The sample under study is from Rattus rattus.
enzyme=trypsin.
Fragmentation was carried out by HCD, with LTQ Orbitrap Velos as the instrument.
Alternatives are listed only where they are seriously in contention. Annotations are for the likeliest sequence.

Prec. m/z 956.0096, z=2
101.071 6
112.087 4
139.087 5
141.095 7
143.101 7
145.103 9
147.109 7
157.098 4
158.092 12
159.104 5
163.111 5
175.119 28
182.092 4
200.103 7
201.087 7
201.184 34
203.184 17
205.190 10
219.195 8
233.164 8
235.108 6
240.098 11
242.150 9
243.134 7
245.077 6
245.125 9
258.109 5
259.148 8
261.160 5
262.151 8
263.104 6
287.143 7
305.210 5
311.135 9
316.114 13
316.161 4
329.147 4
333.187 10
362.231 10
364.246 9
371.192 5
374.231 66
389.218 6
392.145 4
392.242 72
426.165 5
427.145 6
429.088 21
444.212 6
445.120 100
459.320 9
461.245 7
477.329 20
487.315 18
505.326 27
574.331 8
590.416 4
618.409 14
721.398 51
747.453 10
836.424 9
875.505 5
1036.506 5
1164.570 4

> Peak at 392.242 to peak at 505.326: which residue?
Gap 113.084: leucine or isoleucine (L/I), residue mass 113.084.

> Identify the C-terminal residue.
R = arginine.

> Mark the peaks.
175.119: y1 +R, 262.151: y2 +S, 333.187: y3 +A, 461.245: y4 +Q, 574.331: y5 +L, 721.398: y6 +F, 836.424: y7 +D, 1036.506: y9 +AE, 1164.570: y10 +Q, 392.242: b1 +[+304.2054]-S, 505.326: b2 +I, 618.409: b3 +I, 747.453: b4 +E, 875.505: b5 +Q, 158.092: y1-NH3, 245.125: y2-NH3, 316.161: y3-NH3, 487.315: b2-H2O, 364.246: a1, 477.329: a2, 590.416: a3, 200.103: int QA, 201.087: int AE, 233.164: int FL-CO, 235.108: int DF-CO, 240.098: int EQ-H2O, 242.150: int LQ, 243.134: int IE, 245.077: int ED, 258.109: int EQ, 261.160: int FL, 263.104: int DF, 311.135: int EQA-H2O, 316.114: int AED, 329.147: int EQA, 371.192: int IEQ, 389.218: int FLQ, 392.145: int EDF, 101.071: imm(Q), 112.087: imm(R-NH3), 305.210: intact tag

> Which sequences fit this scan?
[+304.2054]-SIIEQAEDFLQASR - almost certain, 99%